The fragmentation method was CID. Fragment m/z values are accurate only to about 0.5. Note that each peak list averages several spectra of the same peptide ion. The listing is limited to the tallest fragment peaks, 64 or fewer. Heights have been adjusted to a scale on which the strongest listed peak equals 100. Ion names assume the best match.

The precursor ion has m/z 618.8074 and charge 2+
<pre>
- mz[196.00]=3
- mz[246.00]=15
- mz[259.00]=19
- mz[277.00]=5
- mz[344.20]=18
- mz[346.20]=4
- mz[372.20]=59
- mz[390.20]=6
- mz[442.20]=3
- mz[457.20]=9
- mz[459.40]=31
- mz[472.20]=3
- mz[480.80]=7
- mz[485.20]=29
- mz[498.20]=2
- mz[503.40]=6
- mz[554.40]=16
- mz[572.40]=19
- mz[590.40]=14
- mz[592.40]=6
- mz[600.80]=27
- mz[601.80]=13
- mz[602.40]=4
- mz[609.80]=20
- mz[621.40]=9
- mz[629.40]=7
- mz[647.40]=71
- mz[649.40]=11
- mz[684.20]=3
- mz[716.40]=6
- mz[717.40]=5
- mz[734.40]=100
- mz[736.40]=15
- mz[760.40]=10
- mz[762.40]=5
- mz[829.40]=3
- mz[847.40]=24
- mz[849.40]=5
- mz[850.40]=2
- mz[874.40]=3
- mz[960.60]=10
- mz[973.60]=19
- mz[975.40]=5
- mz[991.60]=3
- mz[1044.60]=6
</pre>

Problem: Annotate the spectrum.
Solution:
| m/z | ion |
|---|---|
| 459.40 | y4 |
| 590.40 | y5 +M |
| 647.40 | y6 +G |
| 734.40 | y7 +S |
| 847.40 | y8 +L |
| 960.60 | y9 +I |
| 480.80 | y9++ |
| 554.40 | y10++ +M(ox) |
| 277.00 | b2 +EM(ox) |
| 390.20 | b3 +I |
| 503.40 | b4 +L |
| 991.60 | b9 |
| 716.40 | y7-H2O |
| 829.40 | y8-H2O |
| 259.00 | b2-H2O |
| 372.20 | b3-H2O |
| 485.20 | b4-H2O |
| 760.40 | b7-H2O |
| 874.40 | b8-H2O |
| 973.60 | b9-H2O |
| 1044.60 | b10-H2O |
| 572.40 | b5-H2O or y5-H2O |
| 609.80 | prec-H2O++ |

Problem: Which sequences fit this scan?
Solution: EM(ox)ILSGMNVAR (0.99)

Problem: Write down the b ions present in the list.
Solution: b2, b3, b4 and b9.

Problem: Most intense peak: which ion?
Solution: m/z 734.40 is labelled y7, which refers to the last 7 residues (SGMNVAR), charge 1+.

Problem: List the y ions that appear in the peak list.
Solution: y4, y5, y6, y7, y8, y9 and y10.

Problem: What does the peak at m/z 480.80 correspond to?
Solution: m/z 480.80 is due to y9++, that is, the last 9 residues (ILSGMNVAR), charge 2+.